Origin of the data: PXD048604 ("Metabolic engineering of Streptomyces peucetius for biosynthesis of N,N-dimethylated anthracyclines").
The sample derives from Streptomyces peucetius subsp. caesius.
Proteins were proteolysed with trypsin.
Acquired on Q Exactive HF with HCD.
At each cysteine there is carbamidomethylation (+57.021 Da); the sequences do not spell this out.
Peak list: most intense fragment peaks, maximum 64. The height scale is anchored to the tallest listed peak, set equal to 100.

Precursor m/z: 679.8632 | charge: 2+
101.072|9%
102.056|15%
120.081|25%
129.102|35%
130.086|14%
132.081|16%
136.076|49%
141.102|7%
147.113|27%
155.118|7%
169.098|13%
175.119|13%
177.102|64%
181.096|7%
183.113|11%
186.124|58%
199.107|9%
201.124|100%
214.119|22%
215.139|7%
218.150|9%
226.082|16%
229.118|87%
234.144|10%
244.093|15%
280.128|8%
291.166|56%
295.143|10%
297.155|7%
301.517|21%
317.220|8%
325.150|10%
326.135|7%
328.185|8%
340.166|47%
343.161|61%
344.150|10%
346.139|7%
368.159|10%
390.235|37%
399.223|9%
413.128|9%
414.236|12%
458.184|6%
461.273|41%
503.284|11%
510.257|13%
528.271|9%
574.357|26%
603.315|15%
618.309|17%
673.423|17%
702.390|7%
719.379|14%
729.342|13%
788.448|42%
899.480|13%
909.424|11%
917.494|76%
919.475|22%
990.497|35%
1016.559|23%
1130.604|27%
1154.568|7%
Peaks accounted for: y1 +K (147.113), y2 +S (234.144), y3 +G (291.166), y4 +V (390.235), y5 +A (461.273), y6 +L (574.357), y7 +V (673.423), y8 +D (788.448), y9 +E (917.494), y10 +V (1016.559), y11 +N (1130.604), b2 +VE (229.118), b3 +N (343.161), y1-H2O (129.102), y1-NH3 (130.086), y9-H2O (899.480), b3-H2O (325.150), b3-NH3 (326.135), a2 (201.124), internal NV-CO (186.124), internal NV (214.119), internal EN-H2O (226.082), internal EN (244.093), internal DVL (328.185), internal DVLA (399.223), imm(E) (102.056)
Possible peptides:
- VENVEDVLAVGSK, confident
Precursor error: +2.2 ppm | Bond coverage: 11 of 12 | From protein: Polyribonucleotide nucleotidyltransferase (pnp, A0ABY6IDH1) | Protein positions: 692-704 | Organism: Streptomyces peucetius | Order taken from the database: V1-E2